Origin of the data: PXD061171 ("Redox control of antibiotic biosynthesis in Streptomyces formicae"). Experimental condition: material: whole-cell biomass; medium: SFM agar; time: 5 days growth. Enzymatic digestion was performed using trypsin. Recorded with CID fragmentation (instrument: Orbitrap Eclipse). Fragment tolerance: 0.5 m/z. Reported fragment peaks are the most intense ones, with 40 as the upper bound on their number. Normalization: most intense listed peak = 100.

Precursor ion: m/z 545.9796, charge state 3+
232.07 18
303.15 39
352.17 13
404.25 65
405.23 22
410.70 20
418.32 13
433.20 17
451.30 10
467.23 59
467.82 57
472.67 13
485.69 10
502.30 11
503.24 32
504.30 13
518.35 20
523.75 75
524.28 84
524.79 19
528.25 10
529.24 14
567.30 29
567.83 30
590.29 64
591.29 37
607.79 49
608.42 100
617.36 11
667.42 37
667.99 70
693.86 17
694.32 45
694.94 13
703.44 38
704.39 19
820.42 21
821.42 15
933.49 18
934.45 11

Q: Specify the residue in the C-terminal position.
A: Arginine (R)

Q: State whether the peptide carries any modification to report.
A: Yes. Mods: a TMTpro tag on the N-terminus.

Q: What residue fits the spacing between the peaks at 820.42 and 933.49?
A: Peak-to-peak difference 113.07; matches leucine or isoleucine (L/I), residue mass 113.08.

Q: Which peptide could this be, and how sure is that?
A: [+304.2071]-EGDTLLISVTAGR
Estimated probability: 0.99

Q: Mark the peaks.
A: y2 = 232.07 | y3 = 303.15 | y7²⁺ = 352.17 | y4 = 404.25 | y4 M+1 = 405.23 | b5²⁺ = 410.70 | b6²⁺ = 467.23 | y5 = 503.24 | y5 M+1 = 504.30 | b7²⁺ = 524.28 | b8²⁺ = 567.30 | y6 = 590.29 | b9-H2O²⁺ = 607.79 | b10²⁺ = 667.42 | b11-H2O²⁺ = 693.86 | b5 = 820.42 | b6 = 933.49 | b6 M+1 = 934.45

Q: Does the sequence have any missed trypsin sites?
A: There are none.

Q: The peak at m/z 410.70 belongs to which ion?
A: You are looking at b5²⁺ at m/z 410.70, which corresponds to the first 5 residues (EGDTL), charge 2+.

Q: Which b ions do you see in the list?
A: b5, b6, b7, b8 and b10.